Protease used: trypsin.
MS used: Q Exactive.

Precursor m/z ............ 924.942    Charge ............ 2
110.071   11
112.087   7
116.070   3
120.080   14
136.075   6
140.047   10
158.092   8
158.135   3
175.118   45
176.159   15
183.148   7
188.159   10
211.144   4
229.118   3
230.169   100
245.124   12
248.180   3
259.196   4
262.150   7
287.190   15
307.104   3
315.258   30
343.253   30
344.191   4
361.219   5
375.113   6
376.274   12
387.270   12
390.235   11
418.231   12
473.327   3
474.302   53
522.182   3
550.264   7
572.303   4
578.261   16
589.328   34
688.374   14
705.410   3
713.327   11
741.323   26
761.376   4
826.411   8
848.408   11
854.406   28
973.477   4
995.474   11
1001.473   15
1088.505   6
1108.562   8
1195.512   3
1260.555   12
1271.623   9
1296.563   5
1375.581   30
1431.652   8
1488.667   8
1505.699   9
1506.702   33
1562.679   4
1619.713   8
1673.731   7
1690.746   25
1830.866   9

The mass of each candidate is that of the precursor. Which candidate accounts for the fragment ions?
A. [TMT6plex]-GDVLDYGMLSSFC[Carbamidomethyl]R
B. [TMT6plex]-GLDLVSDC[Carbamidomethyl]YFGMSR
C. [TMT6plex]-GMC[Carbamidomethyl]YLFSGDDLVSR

C, sequence [TMT6plex]-GMC[Carbamidomethyl]YLFSGDDLVSR.

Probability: 0.99
Peak labels: 112.09 [immonium R-NH3] | 120.08 [immonium F] | 136.08 [immonium Y] | 158.09 [y1-NH3+] | 175.12 [y1+] | 229.12 [int(DL)] | 230.17 [whole tag] | 245.12 [y2-NH3+] | 259.20 [a1+] | 262.15 [y2+] | 287.19 [b1+] | 344.19 [y3-NH3+] | 361.22 [y3+] | 375.11 [int(SGDD)] | 390.24 [a2+] | 418.23 [b2+] | 474.30 [y4+] | 550.26 [a3+] | 572.30 [y5-NH3+] | 578.26 [b3+] | 589.33 [y5+] | 713.33 [a4+] | 741.32 [b4+] | 761.38 [y7+] | 826.41 [a5+] | 848.41 [y8+] | 854.41 [b5+] | 973.48 [a6+] | 995.47 [y9+] | 1001.47 [b6+] | 1088.51 [b7+] | 1108.56 [y10+] | 1260.56 [b9+] | 1271.62 [y11+] | 1375.58 [b10+] | 1431.65 [y12+] | 1488.67 [b11+] | 1562.68 [y13+]